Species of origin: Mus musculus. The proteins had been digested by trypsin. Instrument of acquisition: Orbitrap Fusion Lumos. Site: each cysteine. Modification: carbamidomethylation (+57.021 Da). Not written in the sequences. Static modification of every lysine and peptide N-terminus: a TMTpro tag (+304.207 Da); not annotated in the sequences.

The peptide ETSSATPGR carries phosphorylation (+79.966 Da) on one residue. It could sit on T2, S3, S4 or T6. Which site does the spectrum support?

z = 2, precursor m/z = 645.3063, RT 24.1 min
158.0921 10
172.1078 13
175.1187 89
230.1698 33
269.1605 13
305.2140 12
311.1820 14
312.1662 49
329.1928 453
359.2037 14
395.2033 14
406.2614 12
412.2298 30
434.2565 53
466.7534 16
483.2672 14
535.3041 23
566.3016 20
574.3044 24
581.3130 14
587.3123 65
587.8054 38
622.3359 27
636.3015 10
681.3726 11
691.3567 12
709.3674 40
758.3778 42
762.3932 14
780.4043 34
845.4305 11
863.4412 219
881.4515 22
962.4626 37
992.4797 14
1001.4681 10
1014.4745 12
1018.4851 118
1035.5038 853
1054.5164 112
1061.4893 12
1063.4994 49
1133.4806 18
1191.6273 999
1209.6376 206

With the modification on T6 there is a fit to b4 at 709.3674 and b5 at 780.4043; with it on S4 there is not. Modification at T6 explains b3 at 622.3359, b4 at 709.3674 and b5 at 780.4043; modification at S3 does not. The assignment to T6 agrees with b3 at 622.3359, b4 at 709.3674 and b5 at 780.4043, while the assignment to T2 does not. The site turns out to be T6: ETSSAT(+79.97)PGR.

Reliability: almost certain
Annotation: 329.1928 -> y3, 863.4412 -> b6-H3PO4, 175.1187 -> y1, 434.2565 -> b1, 312.1662 -> y3-NH3, 758.3778 -> y8-H3PO4, 709.3674 -> b4, 780.4043 -> b5, 412.2298 -> y4-H3PO4, 622.3359 -> b3, 535.3041 -> b2, 311.1820 -> y3-H2O, 762.3932 -> b5-H2O, 483.2672 -> y5-H3PO4, 305.2140 -> intact tag, 691.3567 -> b4-H2O, 406.2614 -> a1, 681.3726 -> a4, 158.0921 -> y1-NH3, 636.3015 -> parent-H2O²⁺